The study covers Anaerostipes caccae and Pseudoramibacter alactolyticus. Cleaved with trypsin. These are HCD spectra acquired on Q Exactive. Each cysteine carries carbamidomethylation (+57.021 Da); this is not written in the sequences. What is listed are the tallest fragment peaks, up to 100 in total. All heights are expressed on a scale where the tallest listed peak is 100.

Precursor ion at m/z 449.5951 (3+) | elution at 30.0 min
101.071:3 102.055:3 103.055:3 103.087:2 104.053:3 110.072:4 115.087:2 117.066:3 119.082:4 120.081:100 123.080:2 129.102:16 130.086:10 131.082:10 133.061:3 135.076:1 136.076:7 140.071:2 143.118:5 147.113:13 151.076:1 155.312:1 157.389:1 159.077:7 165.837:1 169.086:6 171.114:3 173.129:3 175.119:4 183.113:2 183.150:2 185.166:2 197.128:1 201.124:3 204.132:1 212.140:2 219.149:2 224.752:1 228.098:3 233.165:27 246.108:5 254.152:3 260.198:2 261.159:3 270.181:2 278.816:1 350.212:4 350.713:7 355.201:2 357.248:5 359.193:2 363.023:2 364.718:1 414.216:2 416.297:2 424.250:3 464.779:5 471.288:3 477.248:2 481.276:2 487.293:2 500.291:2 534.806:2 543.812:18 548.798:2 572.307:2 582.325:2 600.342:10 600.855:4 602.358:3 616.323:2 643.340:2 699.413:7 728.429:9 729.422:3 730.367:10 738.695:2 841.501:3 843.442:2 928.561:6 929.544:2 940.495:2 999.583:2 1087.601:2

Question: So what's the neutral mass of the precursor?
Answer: The neutral mass is 1345.763 Da, from (m/z − 1.00728) × 3.

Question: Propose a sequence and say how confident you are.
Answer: FLSASLKENPLK (0.99)

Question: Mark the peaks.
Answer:
120.081,immonium F
233.165,a2
543.812,y10²⁺
129.102,y1-H2O
147.113,y1
131.082,SA-CO internal
600.342,y5
130.086,y1-NH3
728.429,y6
159.077,SA internal
928.561,y8
464.779,y8²⁺
357.248,y3
246.108,SAS internal
201.124,LS internal
729.422,b7-H2O
261.159,b2
228.098,SAS-H2O internal
102.055,immonium E
173.129,LS-CO internal
841.501,y7
471.288,y4
500.291,y9²⁺
534.806,y10-H2O²⁺
999.583,y9
260.198,y2
359.193,LSAS internal
582.325,y5-H2O
183.113,LS-H2O internal
364.718,y6²⁺

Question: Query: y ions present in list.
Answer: y1, y2, y3, y4, y5, y6, y7, y8, y9 and y10.